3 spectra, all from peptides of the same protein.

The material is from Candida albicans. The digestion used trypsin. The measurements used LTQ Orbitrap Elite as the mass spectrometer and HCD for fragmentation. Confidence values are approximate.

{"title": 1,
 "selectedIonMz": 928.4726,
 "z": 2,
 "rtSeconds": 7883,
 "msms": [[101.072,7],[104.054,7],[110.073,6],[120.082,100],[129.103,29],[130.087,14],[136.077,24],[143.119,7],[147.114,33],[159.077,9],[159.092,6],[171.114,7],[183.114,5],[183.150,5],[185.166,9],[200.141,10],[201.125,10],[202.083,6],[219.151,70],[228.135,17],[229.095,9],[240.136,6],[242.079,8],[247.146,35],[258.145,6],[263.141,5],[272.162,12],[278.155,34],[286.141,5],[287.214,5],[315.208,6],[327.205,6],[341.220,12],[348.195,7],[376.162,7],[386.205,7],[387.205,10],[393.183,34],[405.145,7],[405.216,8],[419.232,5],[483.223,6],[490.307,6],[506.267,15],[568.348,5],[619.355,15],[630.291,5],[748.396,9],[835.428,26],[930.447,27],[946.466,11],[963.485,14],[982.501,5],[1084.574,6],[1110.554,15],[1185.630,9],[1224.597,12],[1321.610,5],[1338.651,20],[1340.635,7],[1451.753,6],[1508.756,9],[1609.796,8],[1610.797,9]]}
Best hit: FVTGLNNFQSELIDMK (prob. 0.99)
Explained peaks:
m/z 101.072: immonium Q
m/z 104.054: immonium M
m/z 120.082: immonium F
m/z 129.103: y1-18
m/z 130.087: y1-17
m/z 143.119: internal GL-28
m/z 147.114: y1
m/z 159.077: internal TG
m/z 171.114: internal GL
m/z 183.114: internal VT-18
m/z 200.141: internal LN-28
m/z 201.125: internal VT
m/z 219.151: a2
m/z 228.135: internal LN
m/z 229.095: internal NN
m/z 240.136: internal VTG-18
m/z 247.146: b2
m/z 258.145: internal VTG
m/z 272.162: internal TGL
m/z 278.155: y2
m/z 348.195: b3
m/z 376.162: internal NNF
m/z 386.205: internal TGLN
m/z 387.205: b4-18
m/z 393.183: y3
m/z 405.216: b4
m/z 506.267: y4
m/z 619.355: y5
m/z 748.396: y6
m/z 835.428: y7
m/z 946.466: y8-17
m/z 963.485: y8
m/z 1110.554: y9
m/z 1224.597: y10
m/z 1321.610: y11-17
m/z 1338.651: y11
m/z 1508.756: y13
m/z 1609.796: y14
m/z 1610.797: y14 isotope

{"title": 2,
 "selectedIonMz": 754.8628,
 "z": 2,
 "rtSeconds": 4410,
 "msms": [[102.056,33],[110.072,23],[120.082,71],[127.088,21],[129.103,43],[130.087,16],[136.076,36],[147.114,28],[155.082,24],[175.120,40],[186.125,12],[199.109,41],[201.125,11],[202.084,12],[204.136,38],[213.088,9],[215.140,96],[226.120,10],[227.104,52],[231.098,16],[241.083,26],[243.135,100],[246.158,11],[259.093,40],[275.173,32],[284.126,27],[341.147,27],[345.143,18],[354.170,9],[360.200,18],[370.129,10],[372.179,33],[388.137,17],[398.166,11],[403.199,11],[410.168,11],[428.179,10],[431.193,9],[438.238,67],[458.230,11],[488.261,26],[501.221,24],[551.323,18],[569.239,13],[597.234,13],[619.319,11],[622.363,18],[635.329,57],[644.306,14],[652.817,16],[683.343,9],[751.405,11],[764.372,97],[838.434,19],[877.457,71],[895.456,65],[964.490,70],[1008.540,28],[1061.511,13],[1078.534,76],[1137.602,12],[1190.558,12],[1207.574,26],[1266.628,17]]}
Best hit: FGPENSIEFQNAR (prob. 0.99)
Explained peaks:
m/z 102.056: immonium E
m/z 120.082: immonium F
m/z 175.120: y1
m/z 246.158: y2
m/z 284.126: internal GPE
m/z 341.147: internal PEN
m/z 360.200: y3
m/z 398.166: internal GPEN
m/z 403.199: a4
m/z 428.179: internal PENS
m/z 431.193: b4
m/z 488.261: y4
m/z 635.329: y5
m/z 644.306: y11-17^2+
m/z 652.817: y11^2+
m/z 764.372: y6
m/z 877.457: y7
m/z 964.490: y8
m/z 1061.511: y9-17
m/z 1078.534: y9
m/z 1190.558: y10-17
m/z 1207.574: y10
Probably co-isolated: IEEELGSEAIYAGK/2 at m/z 754.88, with y1 147.114, y2 204.136, b2 243.135, y3 275.173, b3 372.179, y4 438.238, b4 501.221, y5 551.323, y6 622.363, y7 751.405, y8 838.434, y9 895.456, y10 1008.540, y12 1266.628

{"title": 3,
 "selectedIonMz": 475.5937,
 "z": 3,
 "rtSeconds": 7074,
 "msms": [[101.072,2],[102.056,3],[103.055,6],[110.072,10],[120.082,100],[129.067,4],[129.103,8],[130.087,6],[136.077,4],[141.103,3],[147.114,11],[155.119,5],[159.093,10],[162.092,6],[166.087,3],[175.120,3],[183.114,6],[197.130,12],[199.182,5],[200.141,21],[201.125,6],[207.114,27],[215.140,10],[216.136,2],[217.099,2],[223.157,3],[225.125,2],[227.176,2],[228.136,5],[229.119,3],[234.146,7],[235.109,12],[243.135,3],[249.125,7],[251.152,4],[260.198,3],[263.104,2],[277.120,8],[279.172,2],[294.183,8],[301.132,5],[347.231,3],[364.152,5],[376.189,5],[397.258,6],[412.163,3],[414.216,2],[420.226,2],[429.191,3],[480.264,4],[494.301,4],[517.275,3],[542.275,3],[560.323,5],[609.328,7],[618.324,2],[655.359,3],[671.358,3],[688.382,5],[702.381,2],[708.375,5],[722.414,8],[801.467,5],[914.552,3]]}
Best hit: FSFELLQYHIK (prob. 0.99)
Explained peaks:
m/z 101.072: immonium Q
m/z 102.056: immonium E
m/z 110.072: immonium H
m/z 120.082: immonium F
m/z 129.103: y1-18
m/z 130.087: y1-17
m/z 136.077: immonium Y
m/z 147.114: y1
m/z 199.182: internal LL-28
m/z 207.114: a2
m/z 215.140: internal EL-28
m/z 217.099: b2-18
m/z 223.157: internal HI-28
m/z 225.125: internal EL-18
m/z 227.176: internal LL
m/z 235.109: b2
m/z 243.135: internal EL
m/z 249.125: internal FE-28
m/z 251.152: internal HI
m/z 260.198: y2
m/z 277.120: internal FE
m/z 301.132: internal YH
m/z 364.152: internal SFE
m/z 397.258: y3
m/z 414.216: internal YHI
m/z 429.191: internal QYH
m/z 542.275: internal LQYH
m/z 560.323: y4
m/z 671.358: y5-17
m/z 688.382: y5
m/z 801.467: y6
m/z 914.552: y7

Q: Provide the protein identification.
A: 1-phosphatidylinositol 4-kinase (STT4, A0A1D8PTE0).